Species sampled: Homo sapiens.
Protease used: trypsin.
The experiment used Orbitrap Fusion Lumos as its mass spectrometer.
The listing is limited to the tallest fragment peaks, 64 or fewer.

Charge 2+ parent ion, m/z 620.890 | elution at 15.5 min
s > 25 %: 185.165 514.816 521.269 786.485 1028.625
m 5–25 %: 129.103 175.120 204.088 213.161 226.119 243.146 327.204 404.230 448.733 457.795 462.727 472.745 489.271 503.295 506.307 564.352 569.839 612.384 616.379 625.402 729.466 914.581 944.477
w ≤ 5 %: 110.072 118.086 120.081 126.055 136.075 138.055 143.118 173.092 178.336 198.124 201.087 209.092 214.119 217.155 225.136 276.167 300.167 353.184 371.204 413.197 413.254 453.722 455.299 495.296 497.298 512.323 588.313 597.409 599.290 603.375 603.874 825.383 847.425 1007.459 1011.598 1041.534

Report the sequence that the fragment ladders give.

For precursor m/z 620.890 and charge 2+: neutral mass 1239.765 Da.

Reading from the C-terminal end, the y series starts at water plus a proton (19.018):
y1 175.120: +156.102 = R
y2 276.167: +101.047 = T
y3 404.230: +128.063 = Q
y4 503.295: +99.065 = V
y5 616.379: +113.084 = L/I
y6 729.466: +113.087 = L/I
y7 786.485: +57.019 = G
y8 914.581: +128.096 = K
y9 1028.625: +114.044 = N
What is left from the last y ion to MH+: 212.15 = a gap that could be L/I + V

b ladder (N-terminus first), start = proton (1.007):
b2 213.161: +212.154 = a gap that could be L/I + V
b3 327.204: +114.043 = N
b4 455.299: +128.095 = K
b5 512.323: +57.024 = G
b6 625.402: +113.079 = L/I

Together the steps give [212.154]NKGLLVQTR, with each open stretch written as its mass. Read L as L or I.

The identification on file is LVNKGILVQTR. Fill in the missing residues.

212.154: LV, 212.152 by calculation
The peptide's calculated mass is 1239.766 Da.

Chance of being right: 99%
Annotation: 175.120 = y1, 276.167 = y2, 404.230 = y3, 503.295 = y4, 616.379 = y5, 729.466 = y6, 786.485 = y7, 914.581 = y8, 457.795 = y8²⁺, 1028.625 = y9, 514.816 = y9²⁺, 564.352 = y10²⁺, 213.161 = b2, 327.204 = b3, 455.299 = b4, 512.323 = b5, 625.402 = b6, 1011.598 = y9-NH3, 506.307 = y9-NH3²⁺, 495.296 = b5-NH3, 185.165 = a2, 597.409 = a6, 612.384 = precursor-NH3²⁺, 214.119 = int(VN), 243.146 = int(NK), 300.167 = int(NKG), 413.254 = int(NKGI)